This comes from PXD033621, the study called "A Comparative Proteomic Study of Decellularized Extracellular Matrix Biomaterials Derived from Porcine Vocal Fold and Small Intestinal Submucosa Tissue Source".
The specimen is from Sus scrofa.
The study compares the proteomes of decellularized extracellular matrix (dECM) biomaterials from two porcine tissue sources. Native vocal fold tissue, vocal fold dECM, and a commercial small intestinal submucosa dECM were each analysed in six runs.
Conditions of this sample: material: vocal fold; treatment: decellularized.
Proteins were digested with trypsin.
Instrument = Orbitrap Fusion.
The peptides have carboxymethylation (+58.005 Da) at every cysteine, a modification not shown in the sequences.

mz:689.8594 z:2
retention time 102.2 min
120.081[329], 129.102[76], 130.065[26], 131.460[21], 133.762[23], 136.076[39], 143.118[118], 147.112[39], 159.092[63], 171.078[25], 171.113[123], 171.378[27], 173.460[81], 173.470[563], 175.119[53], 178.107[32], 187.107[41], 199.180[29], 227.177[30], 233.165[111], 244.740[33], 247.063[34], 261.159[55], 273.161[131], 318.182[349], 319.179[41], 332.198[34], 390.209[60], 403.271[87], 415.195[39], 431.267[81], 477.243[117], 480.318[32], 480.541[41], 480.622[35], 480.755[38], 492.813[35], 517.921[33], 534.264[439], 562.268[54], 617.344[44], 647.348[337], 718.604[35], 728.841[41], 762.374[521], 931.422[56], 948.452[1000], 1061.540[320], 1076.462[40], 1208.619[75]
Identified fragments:
175.119,y1 +R
390.209,y4 +GSA
477.243,y5 +S
534.264,y6 +G
647.348,y7 +L
762.374,y8 +D
948.452,y9 +W
1061.540,y10 +L
1208.619,y11 +F
171.113,b2 +VA
318.182,b3 +F
431.267,b4 +L
617.344,b5 +W
931.422,y9-NH3
143.118,a2
403.271,a4
233.165,int(FL-CO)
261.159,int(FL)
332.198,int(AFL)
562.268,int(FLWD)
120.081,imm F
159.092,imm W
Best candidate: VAFLWDLGSGSAR
Certainty: firm
Alternatives: -
Mods: none | Formula: C63H95N17O18 | Calculated monoisotopic mass: 1377.7041 Da | Error: +0.1 ppm | Precursor neutral mass: 1377.704 Da | Order not fixed by the main ion series: V1-A2, G10-A12